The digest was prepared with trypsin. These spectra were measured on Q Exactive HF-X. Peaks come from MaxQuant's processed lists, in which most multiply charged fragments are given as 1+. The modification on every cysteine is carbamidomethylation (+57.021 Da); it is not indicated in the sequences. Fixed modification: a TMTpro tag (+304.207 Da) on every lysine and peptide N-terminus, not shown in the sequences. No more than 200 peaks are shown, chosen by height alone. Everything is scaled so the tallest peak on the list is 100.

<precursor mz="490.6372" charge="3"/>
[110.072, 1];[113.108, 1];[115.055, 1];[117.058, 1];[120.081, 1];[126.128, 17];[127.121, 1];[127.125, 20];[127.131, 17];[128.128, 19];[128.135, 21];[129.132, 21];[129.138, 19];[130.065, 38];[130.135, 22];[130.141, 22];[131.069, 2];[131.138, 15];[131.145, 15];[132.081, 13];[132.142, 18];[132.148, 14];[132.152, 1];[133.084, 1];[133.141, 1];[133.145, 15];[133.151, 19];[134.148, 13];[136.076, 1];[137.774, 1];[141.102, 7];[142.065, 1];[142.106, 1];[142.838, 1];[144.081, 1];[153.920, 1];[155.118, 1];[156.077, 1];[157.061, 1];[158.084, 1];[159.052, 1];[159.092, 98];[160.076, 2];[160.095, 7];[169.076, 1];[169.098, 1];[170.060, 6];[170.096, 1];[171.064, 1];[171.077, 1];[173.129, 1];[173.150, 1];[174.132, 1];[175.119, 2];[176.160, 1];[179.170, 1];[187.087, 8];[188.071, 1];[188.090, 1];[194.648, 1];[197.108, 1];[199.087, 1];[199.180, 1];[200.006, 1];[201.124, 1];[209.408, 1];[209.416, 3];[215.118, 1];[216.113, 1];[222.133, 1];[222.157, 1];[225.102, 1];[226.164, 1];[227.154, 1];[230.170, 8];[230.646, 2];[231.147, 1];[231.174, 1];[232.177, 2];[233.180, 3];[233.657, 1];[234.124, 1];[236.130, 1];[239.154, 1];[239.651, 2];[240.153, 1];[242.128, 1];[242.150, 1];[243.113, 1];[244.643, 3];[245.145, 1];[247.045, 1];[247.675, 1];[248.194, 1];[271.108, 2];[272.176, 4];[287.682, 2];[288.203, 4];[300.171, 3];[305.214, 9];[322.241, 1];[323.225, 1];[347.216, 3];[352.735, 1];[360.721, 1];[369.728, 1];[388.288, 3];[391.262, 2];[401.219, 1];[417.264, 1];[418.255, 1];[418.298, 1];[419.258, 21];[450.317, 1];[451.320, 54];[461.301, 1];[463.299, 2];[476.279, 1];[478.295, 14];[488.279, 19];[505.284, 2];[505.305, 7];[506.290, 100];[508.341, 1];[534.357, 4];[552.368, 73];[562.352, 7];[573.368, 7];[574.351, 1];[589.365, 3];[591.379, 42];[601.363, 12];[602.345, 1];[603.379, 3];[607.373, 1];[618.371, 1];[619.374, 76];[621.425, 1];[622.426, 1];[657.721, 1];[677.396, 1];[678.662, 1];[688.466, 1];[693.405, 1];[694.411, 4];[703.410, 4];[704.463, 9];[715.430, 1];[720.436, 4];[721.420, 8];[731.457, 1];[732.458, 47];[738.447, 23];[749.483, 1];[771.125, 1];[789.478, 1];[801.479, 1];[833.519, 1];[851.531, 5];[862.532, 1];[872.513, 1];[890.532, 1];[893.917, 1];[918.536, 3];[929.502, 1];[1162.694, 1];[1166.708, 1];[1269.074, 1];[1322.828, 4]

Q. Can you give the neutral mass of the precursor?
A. In daltons, 1468.890, from (m/z − 1.00728) × 3.

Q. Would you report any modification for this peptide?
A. No, nothing to report.

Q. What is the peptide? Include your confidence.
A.
  NSILWTK	very high

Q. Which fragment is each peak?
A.
tag reporter	126.128
tag reporter	127.121
tag reporter	127.125
tag reporter	127.131
tag reporter	128.128
tag reporter	128.135
tag reporter	129.132
tag reporter	129.138
tag reporter	130.135
tag reporter	130.141
tag reporter	131.138
tag reporter	131.145
tag reporter	132.142
tag reporter	132.148
tag reporter	132.152
tag reporter	133.141
tag reporter	133.145
tag reporter	133.151
tag reporter	134.148
immonium W	159.092
immonium W isotope	160.095
internal SI-CO	173.129
internal SI-CO isotope	174.132
internal SI	201.124
y1 2+	226.164
internal LW-CO	272.176
internal LW	300.171
intact tag	305.214
y3-H2O 2+	360.721
y3 2+	369.728
a1	391.262
internal LWT	401.219
y4-H2O 2+	417.264
b1	419.258
y1	451.320
a2	478.295
b2-H2O	488.279
b2	506.290
y2-H2O	534.357
y2	552.368
a3	591.379
b3-H2O	601.363
b3-NH3	602.345
b3	619.374
a4	704.463
b4-NH3	715.430
y3-H2O	720.436
y3-NH3	721.420
b4	732.458
y3	738.447
y4-H2O	833.519
y4	851.531
a5	890.532
b5	918.536

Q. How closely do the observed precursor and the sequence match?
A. A theoretical m/z of 490.6372 puts the error at -0.1 ppm.

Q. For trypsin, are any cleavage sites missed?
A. The peptide contains none.